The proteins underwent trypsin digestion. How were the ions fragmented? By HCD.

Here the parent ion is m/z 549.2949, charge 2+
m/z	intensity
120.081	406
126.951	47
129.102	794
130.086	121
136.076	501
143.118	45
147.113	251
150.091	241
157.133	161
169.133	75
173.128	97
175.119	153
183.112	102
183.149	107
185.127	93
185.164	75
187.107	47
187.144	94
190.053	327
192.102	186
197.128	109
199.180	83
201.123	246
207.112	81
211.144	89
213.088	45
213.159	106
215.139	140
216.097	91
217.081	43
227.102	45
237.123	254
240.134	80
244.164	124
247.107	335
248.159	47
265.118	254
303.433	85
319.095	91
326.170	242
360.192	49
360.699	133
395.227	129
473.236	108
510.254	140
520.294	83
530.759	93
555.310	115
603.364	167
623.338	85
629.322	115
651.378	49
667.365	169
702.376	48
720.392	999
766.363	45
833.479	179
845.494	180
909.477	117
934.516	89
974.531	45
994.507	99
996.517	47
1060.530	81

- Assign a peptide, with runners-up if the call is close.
  YTIPLDFTK, 90%

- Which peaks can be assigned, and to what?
  147.113: y1; 248.159: y2; 395.227: y3; 510.254: y4; 623.338: y5; 720.392: y6; 360.699: y6++; 833.479: y7; 934.516: y8; 265.118: b2; 129.102: y1-H2O; 130.086: y1-NH3; 702.376: y6-H2O; 247.107: b2-H2O; 360.192: b3-H2O; 237.123: a2; 183.149: int(IP-CO); 187.144: int(TI-CO); 197.128: int(TI-H2O); 211.144: int(IP); 215.139: int(TI); 326.170: int(PLD); 473.236: int(PLDF); 120.081: imm F; 136.076: imm Y

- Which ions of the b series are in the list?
  b2.

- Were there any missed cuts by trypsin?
  None present.

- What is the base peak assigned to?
  At m/z 720.392 the ion is y6, which denotes the last 6 residues (PLDFTK), charge 1+.

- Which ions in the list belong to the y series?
  y1, y2, y3, y4, y5, y6, y7 and y8.